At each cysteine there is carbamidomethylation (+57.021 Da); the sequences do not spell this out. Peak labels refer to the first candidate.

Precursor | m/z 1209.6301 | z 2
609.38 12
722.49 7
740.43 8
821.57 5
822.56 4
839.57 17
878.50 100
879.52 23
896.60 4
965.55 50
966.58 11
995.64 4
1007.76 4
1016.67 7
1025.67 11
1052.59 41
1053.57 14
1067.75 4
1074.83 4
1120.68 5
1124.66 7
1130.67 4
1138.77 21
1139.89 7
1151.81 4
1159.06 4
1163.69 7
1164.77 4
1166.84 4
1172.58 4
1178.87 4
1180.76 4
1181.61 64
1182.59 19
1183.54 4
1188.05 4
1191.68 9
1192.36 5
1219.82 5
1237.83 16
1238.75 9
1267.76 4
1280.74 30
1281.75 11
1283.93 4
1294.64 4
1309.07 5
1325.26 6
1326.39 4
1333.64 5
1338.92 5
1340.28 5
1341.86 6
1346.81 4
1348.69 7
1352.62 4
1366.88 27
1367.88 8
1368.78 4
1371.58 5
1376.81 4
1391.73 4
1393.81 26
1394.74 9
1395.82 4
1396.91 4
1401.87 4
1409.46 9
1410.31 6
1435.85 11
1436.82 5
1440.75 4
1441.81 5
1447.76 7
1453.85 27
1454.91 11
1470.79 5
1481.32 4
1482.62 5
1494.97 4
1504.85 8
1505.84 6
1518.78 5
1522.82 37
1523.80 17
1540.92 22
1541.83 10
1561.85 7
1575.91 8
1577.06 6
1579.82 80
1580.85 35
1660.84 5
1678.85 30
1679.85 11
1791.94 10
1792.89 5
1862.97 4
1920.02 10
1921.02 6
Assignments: 878.50 y8 | 965.55 y9 | 1052.59 y10 | 1181.61 y11 | 1280.74 y12 | 1393.81 y13 | 1522.82 y14 | 1579.82 y15 | 1678.85 y16 | 1791.94 y17 | 1862.97 y18 | 1920.02 y19 | 1124.66 y22(2+) | 740.43 b8 | 839.57 b9 | 896.60 b10 | 1025.67 b11 | 1138.77 b12 | 1237.83 b13 | 1366.88 b14 | 1453.85 b15 | 1540.92 b16 | 1163.69 y11-18 | 1376.81 y13-17 | 1504.85 y14-18 | 1561.85 y15-18 | 1660.84 y16-18 | 722.49 b8-18 | 821.57 b9-18 | 1007.76 b11-18 | 1120.68 b12-18 | 1219.82 b13-18 | 1435.85 b15-18 | 609.38 y5 or b7-18 | 966.58 y9 M+1 | 1053.57 y10 M+1 | 1139.89 b12 M+1 | 1164.77 y11-18 M+1 | 1182.59 y11 M+1 | 1238.75 b13 M+1 | 1281.75 y12 M+1 | 1367.88 b14 M+1 | 1394.74 y13 M+1 | 1454.91 b15 M+1 | 1523.80 y14 M+1 | 1541.83 b16 M+1 | 1580.85 y15 M+1 | 1679.85 y16 M+1 | 1921.02 y19 M+1
Candidate peptides:
* AVSQLGALVGELVESSPGDTLYGR [near certain]
Mods: none
Molecular formula: C105H172N28O37
Theoretical neutral mass: 2417.2438 Da
Intensity explained: 77%
Source protein: Uncharacterized protein (CHLRE_10g423800v5, A8ICD8)
Taxon: Chlamydomonas reinhardtii

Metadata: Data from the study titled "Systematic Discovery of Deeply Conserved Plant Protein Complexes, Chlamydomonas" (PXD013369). Species: Chlamydomonas reinhardtii. Sample conditions: run type: fraction series; material: whole cells; fraction: 50. Digestion: trypsin. Fragmentation | CID. The fragment scans are low resolution (about ±0.5 m/z).